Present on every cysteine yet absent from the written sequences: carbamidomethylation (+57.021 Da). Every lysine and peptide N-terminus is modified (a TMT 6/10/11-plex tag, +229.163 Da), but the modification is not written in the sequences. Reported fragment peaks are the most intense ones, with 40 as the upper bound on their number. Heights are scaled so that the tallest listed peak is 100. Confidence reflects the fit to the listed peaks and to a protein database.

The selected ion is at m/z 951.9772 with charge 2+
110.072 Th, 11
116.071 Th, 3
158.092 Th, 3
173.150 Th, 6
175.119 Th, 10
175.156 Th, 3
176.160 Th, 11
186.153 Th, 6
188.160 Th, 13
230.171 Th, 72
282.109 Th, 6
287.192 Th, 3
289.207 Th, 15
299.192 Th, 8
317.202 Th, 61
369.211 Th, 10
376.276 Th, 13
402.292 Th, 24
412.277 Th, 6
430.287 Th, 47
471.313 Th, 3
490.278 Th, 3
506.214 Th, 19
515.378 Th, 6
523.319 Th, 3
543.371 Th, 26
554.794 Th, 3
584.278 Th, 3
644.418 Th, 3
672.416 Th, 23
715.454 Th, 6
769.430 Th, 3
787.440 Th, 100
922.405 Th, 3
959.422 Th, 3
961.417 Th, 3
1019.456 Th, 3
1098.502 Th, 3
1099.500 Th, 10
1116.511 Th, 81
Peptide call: SILEDPPSISEGCGGR (99%)
Modified residues: only the fixed ones | Theoretical neutral mass: 1901.9356 Da | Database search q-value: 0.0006 | Source protein: Integrator complex subunit 13 (IntS13, Q8QZV7) | Protein positions: 394-409 | Protein's organism: Mus musculus | Neutral mass: 1901.940 Da | Stretches of unproven order: S8-E11, G12-G15
Ions assigned:
110.072 Th, 11 <unknown>
116.071 Th, 3 <unknown>
158.092 Th, 3 <y1-NH3>
173.150 Th, 6 <unknown>
175.119 Th, 10 <y1>
175.156 Th, 3 <unknown>
176.160 Th, 11 <unknown>
186.153 Th, 6 <unknown>
188.160 Th, 13 <unknown>
230.171 Th, 72 <cleaved tag>
282.109 Th, 6 <unknown>
287.192 Th, 3 <unknown>
289.207 Th, 15 <a1>
299.192 Th, 8 <unknown>
317.202 Th, 61 <b1>
369.211 Th, 10 <unknown>
376.276 Th, 13 <unknown>
402.292 Th, 24 <a2>
412.277 Th, 6 <b2-H2O>
430.287 Th, 47 <b2>
471.313 Th, 3 <unknown>
490.278 Th, 3 <unknown>
506.214 Th, 19 <y5>
515.378 Th, 6 <a3>
523.319 Th, 3 <unknown>
543.371 Th, 26 <b3>
554.794 Th, 3 <unknown>
584.278 Th, 3 <unknown>
644.418 Th, 3 <a4>
672.416 Th, 23 <b4>
715.454 Th, 6 <unknown>
769.430 Th, 3 <b5-H2O>
787.440 Th, 100 <b5>
922.405 Th, 3 <y9>
959.422 Th, 3 <unknown>
961.417 Th, 3 <unknown>
1019.456 Th, 3 <y10>
1098.502 Th, 3 <y11-H2O>
1099.500 Th, 10 <unknown>
1116.511 Th, 81 <y11>

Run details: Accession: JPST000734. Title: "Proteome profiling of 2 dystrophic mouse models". The sample originates from Mus musculus. Recorded for this sample: strain: C57BL/6 background; material: tibialis anterior muscle; health: mixed: healthy and Duchenne muscular dystrophy models; multiplexed genotypes: wild type, mdx, mdx52 (3 mice each); fraction: IEF fraction 24. Protease: trypsin. The instrument was Q Exactive, and the fragmentation method was HCD.